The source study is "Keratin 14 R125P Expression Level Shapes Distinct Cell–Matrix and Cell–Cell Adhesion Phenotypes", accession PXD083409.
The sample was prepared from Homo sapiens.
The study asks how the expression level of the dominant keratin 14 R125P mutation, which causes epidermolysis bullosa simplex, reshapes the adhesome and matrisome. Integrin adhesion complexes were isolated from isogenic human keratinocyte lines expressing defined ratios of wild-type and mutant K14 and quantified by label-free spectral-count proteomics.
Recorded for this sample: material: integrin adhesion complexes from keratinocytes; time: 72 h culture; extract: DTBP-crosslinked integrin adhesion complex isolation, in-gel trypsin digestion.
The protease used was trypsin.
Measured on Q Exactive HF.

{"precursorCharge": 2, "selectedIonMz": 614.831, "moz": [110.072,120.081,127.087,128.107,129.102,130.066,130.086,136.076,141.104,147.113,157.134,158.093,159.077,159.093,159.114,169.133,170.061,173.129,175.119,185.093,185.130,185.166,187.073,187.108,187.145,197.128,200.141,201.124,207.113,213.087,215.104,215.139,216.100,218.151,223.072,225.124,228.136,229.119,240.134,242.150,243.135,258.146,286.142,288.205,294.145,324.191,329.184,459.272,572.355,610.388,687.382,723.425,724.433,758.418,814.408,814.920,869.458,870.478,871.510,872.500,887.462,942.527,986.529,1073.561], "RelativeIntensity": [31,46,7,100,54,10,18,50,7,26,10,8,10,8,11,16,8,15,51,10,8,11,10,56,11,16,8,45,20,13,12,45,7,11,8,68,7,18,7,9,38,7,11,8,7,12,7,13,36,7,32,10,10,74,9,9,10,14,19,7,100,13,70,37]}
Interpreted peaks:
175.119  y1
288.205  y2
459.272  y4
572.355  y5
687.382  y6
758.418  y7
887.462  y8
986.529  y9
1073.561  y10
243.135  b2
158.093  y1-NH3
869.458  y8-H2O
225.124  b2-H2O
324.191  b3-H2O
128.107  a1
215.139  a2
159.077  internal-AD-CO
159.114  internal-SV-CO
187.073  internal-AD
187.108  internal-SV
200.141  internal-IN-CO
201.124  internal-VE-CO
228.136  internal-IN
229.119  internal-VE
Suggested sequence: (ac)-LSVEADINGLR [strong]
Elemental formula: C52H89N15O19; Theoretical neutral mass: 1227.6459 Da; Share of listed intensity explained: 60%; Protein match: Keratin, type I cytoskeletal 17 (KRT17, Q04695); Protein positions: 181-191; Species: Homo sapiens; Observed mass: 1227.647 Da